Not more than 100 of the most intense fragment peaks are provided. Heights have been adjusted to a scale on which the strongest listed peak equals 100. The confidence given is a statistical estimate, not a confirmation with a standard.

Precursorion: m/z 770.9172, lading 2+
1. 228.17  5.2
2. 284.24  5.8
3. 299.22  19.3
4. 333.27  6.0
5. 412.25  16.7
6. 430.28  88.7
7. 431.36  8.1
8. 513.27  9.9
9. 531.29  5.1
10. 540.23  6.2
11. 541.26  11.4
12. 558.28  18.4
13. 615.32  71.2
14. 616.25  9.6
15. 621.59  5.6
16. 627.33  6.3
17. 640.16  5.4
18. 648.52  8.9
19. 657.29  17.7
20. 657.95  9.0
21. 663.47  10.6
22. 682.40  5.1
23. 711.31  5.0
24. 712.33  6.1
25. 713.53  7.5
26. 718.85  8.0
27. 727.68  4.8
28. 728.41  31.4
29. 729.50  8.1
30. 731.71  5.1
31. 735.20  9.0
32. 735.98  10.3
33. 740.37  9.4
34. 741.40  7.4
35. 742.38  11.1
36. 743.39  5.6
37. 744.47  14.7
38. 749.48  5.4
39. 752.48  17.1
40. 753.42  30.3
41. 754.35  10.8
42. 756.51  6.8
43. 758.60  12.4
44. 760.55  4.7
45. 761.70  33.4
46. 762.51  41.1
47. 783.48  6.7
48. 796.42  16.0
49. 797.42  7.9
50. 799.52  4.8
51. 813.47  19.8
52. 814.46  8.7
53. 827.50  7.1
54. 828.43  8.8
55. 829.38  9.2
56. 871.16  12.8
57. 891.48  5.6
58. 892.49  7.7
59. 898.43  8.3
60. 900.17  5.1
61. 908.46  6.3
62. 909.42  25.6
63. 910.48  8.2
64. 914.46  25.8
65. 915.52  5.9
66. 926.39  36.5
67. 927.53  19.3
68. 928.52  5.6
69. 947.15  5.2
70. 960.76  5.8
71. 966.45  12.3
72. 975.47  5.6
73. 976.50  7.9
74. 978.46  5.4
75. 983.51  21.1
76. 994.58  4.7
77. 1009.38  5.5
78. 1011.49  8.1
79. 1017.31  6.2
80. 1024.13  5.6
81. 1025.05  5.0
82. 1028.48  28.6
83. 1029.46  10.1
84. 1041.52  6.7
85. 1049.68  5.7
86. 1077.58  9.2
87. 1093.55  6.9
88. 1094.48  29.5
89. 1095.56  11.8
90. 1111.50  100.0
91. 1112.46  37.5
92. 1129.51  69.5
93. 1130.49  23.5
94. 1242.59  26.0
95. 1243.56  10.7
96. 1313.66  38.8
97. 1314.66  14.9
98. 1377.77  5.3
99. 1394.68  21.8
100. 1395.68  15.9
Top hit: NIAITNWLGQPWK
Estimated probability: 99%
Close rivals: n/a
Modifications: none | Elemental formula: C73H109N19O18 | Monoisotopic mass: 1539.8198 Da | Intensity explained: 70% | Backbone bonds with an ion: 11 of 12 | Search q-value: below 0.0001 | Precursor neutral mass: 1539.820 Da | Residues the ladder does not order: N1-I2
Annotation: b2 = 228.17; b3 = 299.22; y2 = 333.27; b4 = 412.25; y3 = 430.28; y3 isotope = 431.36; b5 = 513.27; y4-H2O = 540.23; y4-NH3 = 541.26; y4 = 558.28; y5 = 615.32; y5 isotope = 616.25; b6 = 627.33; y11++ = 657.29; y6-NH3 = 711.31; y6 = 728.41; y6 isotope = 729.50; p-H2O++ = 761.70; b7-NH3 = 796.42; b7-NH3 isotope = 797.42; b7 = 813.47; b7 isotope = 814.46; b8-H2O = 908.46; b8-NH3 = 909.42; b8-NH3 isotope = 910.48; y7 = 914.46; y7 isotope = 915.52; b8 = 926.39; b8 isotope = 927.53; b9-NH3 = 966.45; b9 = 983.51; y8-NH3 = 1011.49; y8 = 1028.48; y8 isotope = 1029.46; b10-H2O = 1093.55; b10-NH3 = 1094.48; b10-NH3 isotope = 1095.56; b10 = 1111.50; b10 isotope = 1112.46; y9 = 1129.51; y9 isotope = 1130.49; y10 = 1242.59; y10 isotope = 1243.56; y11 = 1313.66; y11 isotope = 1314.66; b12-NH3 = 1377.77; b12 = 1394.68; b12 isotope = 1395.68

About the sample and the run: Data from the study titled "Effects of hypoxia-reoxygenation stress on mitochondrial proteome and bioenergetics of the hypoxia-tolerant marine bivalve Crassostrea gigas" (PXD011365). Derived from Magallana gigas. Experimental condition: material: gill mitochondria; extract: phosphoprotein-enriched mitochondrial proteins. Enzymatic digestion was performed using trypsin. MS2 resolution: low (0.5 m/z tolerance).